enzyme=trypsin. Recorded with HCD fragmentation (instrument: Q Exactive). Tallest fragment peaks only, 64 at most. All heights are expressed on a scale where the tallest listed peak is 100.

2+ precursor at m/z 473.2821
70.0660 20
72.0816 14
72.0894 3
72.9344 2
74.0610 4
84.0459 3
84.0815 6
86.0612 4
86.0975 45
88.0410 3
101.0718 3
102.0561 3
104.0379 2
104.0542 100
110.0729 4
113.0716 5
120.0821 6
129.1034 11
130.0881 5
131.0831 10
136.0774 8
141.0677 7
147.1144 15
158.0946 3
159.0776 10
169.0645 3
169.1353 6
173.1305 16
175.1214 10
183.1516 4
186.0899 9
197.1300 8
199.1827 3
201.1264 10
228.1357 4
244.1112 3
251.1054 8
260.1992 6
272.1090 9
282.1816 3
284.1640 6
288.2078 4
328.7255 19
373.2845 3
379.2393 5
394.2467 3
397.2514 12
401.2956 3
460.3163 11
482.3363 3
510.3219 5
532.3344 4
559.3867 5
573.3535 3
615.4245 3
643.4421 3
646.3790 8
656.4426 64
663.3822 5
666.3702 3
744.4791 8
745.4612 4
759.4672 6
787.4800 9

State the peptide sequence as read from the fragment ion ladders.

Precursor neutral mass is 944.550 Da (m/z 473.2821, charge state 2+).

y ions read from the C-terminal end; the starting point is water plus a proton (19.018):
y1 147.1144: +128.0966 = K
y2 260.1992: +113.0848 = L/I
y3 373.2845: +113.0853 = L/I
y4 460.3163: +87.0318 = S
y5 559.3867: +99.0704 = V
y6 656.4426: +97.0559 = P
y7 787.4800: +131.0374 = M
From the end of the y ladder to the whole peptide (MH+): 158.08 = tentatively A + S, or G + T, order unknown

Reading, N- to C-terminus: <gap 158.08>MPVSLLK (unresolved stretches are given as masses). L stands for leucine or isoleucine, which have the same mass.

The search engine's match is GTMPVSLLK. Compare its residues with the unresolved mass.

The gap of 158.08 is GT, calculated 158.069.
Calculated mass 944.536 Da; observed 944.550 Da.

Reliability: 99%
Fragment ions:
147.1144: y1+
260.1992: y2+
373.2845: y3+
460.3163: y4+
559.3867: y5+
656.4426: y6+
328.7255: y6++
787.4800: y7+
394.2467: y7++
159.0776: b2+
129.1034: y1-H2O+
130.0881: y1-NH3+
141.0677: b2-H2O+
272.1090: b3-H2O+
131.0831: a2+
169.1353: int(PV-CO)
173.1305: int(SL-CO)
197.1300: int(PV)
201.1264: int(SL)
284.1640: int(PVS)
397.2514: int(PVSL)
70.0660: Imm-P
72.0816: Imm-V
74.0610: Imm-T
84.0815: Imm-K-NH3
86.0975: Imm-L/I
104.0542: Imm-M